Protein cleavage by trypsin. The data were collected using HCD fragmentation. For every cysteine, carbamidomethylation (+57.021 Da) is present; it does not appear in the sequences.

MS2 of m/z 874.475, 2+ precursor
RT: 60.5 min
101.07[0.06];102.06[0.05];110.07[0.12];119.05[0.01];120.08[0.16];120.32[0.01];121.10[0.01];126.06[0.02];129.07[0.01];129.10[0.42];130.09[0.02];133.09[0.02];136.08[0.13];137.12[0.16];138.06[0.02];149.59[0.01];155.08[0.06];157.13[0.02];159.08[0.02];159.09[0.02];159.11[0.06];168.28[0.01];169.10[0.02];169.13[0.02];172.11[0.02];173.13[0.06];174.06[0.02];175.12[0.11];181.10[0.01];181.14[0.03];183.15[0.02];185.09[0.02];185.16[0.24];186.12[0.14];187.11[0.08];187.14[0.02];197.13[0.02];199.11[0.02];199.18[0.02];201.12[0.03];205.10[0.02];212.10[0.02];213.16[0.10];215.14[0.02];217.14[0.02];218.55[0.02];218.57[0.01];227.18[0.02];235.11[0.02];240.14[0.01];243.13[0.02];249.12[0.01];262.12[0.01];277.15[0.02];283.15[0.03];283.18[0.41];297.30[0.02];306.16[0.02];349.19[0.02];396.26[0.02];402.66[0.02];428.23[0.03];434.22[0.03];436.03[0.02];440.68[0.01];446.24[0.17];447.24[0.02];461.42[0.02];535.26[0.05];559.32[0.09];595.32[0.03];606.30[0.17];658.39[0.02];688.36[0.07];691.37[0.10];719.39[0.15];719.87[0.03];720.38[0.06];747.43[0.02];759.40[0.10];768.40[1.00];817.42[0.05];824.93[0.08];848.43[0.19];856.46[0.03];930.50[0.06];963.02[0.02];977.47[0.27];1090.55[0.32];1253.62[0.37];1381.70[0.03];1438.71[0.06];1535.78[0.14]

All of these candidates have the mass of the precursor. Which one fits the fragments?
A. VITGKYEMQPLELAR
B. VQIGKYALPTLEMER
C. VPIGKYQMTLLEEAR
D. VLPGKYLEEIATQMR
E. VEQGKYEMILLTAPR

D, i.e. VLPGKYLEEIATQMR. b and y ions matched to peaks: 5 for A, 2 for B, 10 for C, 18 for D and 2 for E.

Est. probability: 0.99
Labelled peaks: {"101.07": "Q immonium", "102.06": "E immonium", "136.08": "Y immonium", "155.08": "int PG", "175.12": "y1", "185.16": "a2", "186.12": "int GK", "213.16": "b2", "215.14": "int LE-CO", "243.13": "int LE", "277.15": "int YL", "283.18": "int PGK", "306.16": "y2", "349.19": "int GKY", "396.26": "int LPGK", "434.22": "y3", "446.24": "int PGKY", "535.26": "y4", "559.32": "int PGKYL", "606.30": "y5", "658.39": "b6", "688.36": "int PGKYLE", "691.37": "y11++", "719.39": "y6", "719.87": "y12++", "759.40": "y13-H2O++", "768.40": "y13++", "824.93": "y14++", "848.43": "y7", "977.47": "y8", "1090.55": "y9", "1253.62": "y10", "1381.70": "y11", "1535.78": "y13"}